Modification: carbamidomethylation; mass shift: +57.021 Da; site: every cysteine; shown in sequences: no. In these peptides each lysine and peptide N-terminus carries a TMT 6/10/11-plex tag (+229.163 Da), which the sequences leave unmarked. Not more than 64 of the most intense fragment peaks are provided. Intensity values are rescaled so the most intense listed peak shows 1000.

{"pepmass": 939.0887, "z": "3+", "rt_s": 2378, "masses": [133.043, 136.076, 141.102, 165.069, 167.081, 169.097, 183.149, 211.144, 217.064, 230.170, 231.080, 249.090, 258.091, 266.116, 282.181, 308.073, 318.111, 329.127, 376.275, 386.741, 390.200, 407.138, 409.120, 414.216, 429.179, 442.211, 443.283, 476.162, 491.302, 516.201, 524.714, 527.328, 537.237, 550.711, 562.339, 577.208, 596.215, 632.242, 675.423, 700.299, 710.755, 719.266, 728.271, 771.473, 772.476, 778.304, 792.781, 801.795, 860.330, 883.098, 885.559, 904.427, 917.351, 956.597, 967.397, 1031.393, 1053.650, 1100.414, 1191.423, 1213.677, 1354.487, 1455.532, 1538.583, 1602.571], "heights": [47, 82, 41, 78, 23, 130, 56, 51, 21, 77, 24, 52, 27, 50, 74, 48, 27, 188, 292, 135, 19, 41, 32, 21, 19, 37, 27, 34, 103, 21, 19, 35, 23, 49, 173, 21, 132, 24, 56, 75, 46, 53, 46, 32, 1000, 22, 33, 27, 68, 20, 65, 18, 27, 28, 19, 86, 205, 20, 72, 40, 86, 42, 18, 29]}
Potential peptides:
1. CM[+15.9949]YCGNCYTM[+15.9949]CPALPLADK (confidence 99%)
Calculated mass: 2814.2383 Da; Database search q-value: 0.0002; Protein's organism: Oceanidesulfovibrio marinus; Precursor neutral mass: 2814.244 Da
Ions assigned:
mz,ion
376.275,y1+
491.302,y2+
562.339,y3+
675.423,y4+
772.476,y5+
386.741,y5++
885.559,y6+
443.283,y6++
956.597,y7+
1053.650,y8+
527.328,y8++
1213.677,y9+
390.200,b1+
537.237,b2+
700.299,b3+
860.330,b4+
917.351,b5+
1031.393,b6+
1191.423,b7+
1354.487,b8+
1455.532,b9+
1602.571,b10+
967.397,b6-CH4SO+
141.102,int(PA-CO)
169.097,int(PA)
183.149,int(LP-CO)
211.144,int(LP)
231.080,int(TM[+15.9949]-H2O)
249.090,int(TM[+15.9949])
258.091,int(CP)
282.181,int(PAL)
308.073,int(M[+15.9949]C)
329.127,int(CPA)
409.120,int(TM[+15.9949]C)
442.211,int(CPAL)
476.162,int(M[+15.9949]CPA)
133.043,imm. C(cam)
136.076,imm. Y
230.170,intact tag

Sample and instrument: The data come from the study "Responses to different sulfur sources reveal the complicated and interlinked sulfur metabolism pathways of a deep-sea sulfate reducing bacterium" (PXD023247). The sample is from Oceanidesulfovibrio marinus. Sample conditions: run type: fraction series; strain: CS1; material: cells. Proteins were subjected to digestion with trypsin. How were the spectra acquired? On Q Exactive Plus, using HCD.